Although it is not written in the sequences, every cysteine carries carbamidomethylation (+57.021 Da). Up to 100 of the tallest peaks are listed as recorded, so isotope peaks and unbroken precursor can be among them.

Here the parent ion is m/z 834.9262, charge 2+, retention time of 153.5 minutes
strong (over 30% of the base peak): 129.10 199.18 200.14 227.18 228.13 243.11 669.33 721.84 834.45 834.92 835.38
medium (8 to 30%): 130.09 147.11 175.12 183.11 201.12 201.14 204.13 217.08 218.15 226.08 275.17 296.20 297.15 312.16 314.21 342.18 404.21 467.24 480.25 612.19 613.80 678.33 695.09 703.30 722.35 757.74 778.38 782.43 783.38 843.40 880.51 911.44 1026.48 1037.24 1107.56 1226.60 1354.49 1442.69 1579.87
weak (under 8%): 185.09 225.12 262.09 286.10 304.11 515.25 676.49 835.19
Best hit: LLSESLDELHQEAGK (99%)
PTMs: none | Formula: C71H117N19O27 | Calculated monoisotopic mass: 1667.8366 Da | Mass error: +0.7 ppm | Intensity explained: 52% | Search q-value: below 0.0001 | Source protein: Eukaryotic translation initiation factor 3 subunit H (TRIADDRAFT_37963, B3S1H3) | Neutral mass: 1667.838 Da | Stretches of unproven order: S5-L6, D7-L9, H10-Q11
Peak identities: y1-H2O (129.10) | y1-NH3 (130.09) | y1 (147.11) | int. LS-H2O (183.11) | a2 (199.18) | int. LS (201.12) | y2 (204.13) | int. SE (217.08) | b2 (227.18) | y3 (275.17) | int. SES-H2O (286.10) | b3-H2O (296.20) | int. SES (304.11) | b3 (314.21) | y4 (404.21) | y5-NH3 (515.25) | y11(2+) (613.80) | y6 (669.33) | y12(2+) (678.33) | y13(2+) (721.84) | y13(2+)+i (722.35) | y14(2+) (778.38) | precursor(2+) (834.92) | y9 (1026.48) | y11 (1226.60) | y13 (1442.69)

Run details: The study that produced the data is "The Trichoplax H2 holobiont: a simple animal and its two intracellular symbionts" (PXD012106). The sample was taken from Trichoplax sp. H2. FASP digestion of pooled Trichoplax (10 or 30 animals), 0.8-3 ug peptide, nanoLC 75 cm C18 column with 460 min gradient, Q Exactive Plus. Experimental condition: material: whole animals. Enzymatic digestion was performed using trypsin. Fragment ions were generated by HCD.